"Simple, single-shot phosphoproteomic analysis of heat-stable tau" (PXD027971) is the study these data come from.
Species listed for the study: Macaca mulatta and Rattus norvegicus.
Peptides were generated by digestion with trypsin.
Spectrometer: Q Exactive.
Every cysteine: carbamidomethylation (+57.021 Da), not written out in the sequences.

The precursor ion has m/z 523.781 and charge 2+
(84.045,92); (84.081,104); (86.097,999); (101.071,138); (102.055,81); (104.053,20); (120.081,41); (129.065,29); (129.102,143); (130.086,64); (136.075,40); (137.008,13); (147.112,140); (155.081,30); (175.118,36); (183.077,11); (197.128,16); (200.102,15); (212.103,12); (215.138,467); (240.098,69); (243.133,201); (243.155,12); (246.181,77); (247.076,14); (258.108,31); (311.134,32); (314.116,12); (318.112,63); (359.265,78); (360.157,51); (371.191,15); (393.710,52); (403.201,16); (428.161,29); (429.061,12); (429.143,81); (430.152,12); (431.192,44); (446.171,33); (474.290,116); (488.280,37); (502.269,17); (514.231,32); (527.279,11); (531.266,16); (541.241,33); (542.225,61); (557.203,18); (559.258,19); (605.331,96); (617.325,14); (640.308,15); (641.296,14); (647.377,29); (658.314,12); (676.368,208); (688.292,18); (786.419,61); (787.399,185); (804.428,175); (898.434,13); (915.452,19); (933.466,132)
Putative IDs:
1. IEQAMDLVK - confident
Mods: none
Elemental formula: C45H79N11O15S
Monoisotopic mass: 1045.5478 Da
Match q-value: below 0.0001
What each peak is:
m/z 86.097: Imm-L/I
m/z 215.138: a2
m/z 676.368: y6
m/z 243.133: b2
m/z 787.399: y7-NH3
m/z 804.428: y7
m/z 129.102: y1-H2O
m/z 147.112: y1
m/z 101.071: Imm-Q
m/z 933.466: y8
m/z 474.290: y4
m/z 84.081: Imm-K-NH3
m/z 605.331: y5
m/z 84.045: Imm-E-H2O
m/z 102.055: Imm-E
m/z 359.265: y3
m/z 246.181: y2
m/z 240.098: internal EQ-H2O
m/z 130.086: y1-NH3
m/z 318.112: internal AMD
m/z 786.419: y7-H2O
m/z 393.710: y7-H2O++
m/z 360.157: internal MDL
m/z 431.192: internal AMDL
m/z 446.171: internal QAMD
m/z 258.108: internal EQ
m/z 104.053: Imm-M
m/z 915.452: y8-H2O
m/z 688.292: b6
m/z 371.191: b3
m/z 200.102: internal QA
m/z 247.076: internal MD